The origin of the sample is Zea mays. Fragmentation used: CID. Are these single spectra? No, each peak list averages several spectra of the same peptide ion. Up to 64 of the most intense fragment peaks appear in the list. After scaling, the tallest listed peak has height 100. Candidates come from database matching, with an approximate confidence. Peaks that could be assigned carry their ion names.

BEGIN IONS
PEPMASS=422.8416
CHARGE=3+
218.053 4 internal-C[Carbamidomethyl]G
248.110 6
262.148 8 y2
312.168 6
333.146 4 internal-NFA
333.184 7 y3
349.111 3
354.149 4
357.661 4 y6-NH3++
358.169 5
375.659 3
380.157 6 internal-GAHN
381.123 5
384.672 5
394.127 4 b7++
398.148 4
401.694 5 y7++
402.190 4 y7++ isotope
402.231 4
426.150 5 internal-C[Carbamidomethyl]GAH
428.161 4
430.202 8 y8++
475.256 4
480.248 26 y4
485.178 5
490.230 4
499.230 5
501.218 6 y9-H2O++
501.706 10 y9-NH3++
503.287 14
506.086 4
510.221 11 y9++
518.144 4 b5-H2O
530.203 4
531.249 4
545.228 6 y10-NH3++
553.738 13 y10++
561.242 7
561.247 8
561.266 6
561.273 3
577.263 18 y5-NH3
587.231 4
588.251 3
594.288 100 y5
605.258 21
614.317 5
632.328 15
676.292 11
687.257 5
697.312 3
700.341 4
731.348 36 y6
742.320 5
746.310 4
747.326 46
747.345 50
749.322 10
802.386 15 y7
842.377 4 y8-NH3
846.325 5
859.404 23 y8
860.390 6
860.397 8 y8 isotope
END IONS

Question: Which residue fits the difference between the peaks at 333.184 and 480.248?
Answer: The difference is 147.064, which corresponds to phenylalanine (F), residue mass 147.068.

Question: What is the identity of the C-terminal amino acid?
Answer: R, that is, arginine.

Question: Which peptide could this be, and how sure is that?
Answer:
  C[Carbamidomethyl]SC[Carbamidomethyl]GAHNFASR: 0.99

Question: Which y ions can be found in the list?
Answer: y2, y3, y4, y5, y6, y7, y8, y9 and y10.

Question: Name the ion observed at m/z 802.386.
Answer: m/z 802.386, ion y7, the last 7 residues (AHNFASR), charge 1+.

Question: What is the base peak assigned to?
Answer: m/z 594.288 represents y5, namely the last 5 residues (NFASR), charge 1+.

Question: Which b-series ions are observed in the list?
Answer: b7.